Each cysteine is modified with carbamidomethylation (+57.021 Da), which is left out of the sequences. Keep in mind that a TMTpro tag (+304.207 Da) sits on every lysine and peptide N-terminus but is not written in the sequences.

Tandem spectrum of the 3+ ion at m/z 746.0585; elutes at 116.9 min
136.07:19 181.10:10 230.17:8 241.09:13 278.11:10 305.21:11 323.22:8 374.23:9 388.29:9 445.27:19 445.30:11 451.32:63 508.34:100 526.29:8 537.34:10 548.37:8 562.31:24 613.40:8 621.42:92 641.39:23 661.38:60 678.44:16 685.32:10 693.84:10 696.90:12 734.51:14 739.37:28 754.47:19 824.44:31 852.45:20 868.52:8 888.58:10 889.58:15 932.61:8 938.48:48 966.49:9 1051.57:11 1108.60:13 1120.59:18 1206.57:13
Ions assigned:
y1 +K	451.32
y2 +G	508.34
y3 +L	621.42
y4 +I	734.51
y6 +PT	932.61
b4	739.37
b5 +I	852.45
b6 +N	966.49
b2-H3PO4	445.27
b4-H3PO4	641.39
b5-H3PO4	754.47
b6-H3PO4	868.52
b9-H3PO4	1206.57
whole tag	305.21
Suggested sequence: S[Phospho]APVINNGS[Phospho]PTILGK 0.95
Mods: phosphorylation on S1 and phosphorylation on S9
Elemental formula: C80[13C]14H162N20[15N]4O33P2
Theoretical neutral mass: 2235.1562 Da
Mass error: -1.2 ppm
Order taken from the database: S1-V4, N7-S9, P10-T11

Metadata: Conditions of this sample: fraction: 1. Protease used: trypsin. Ion dissociation was performed by HCD.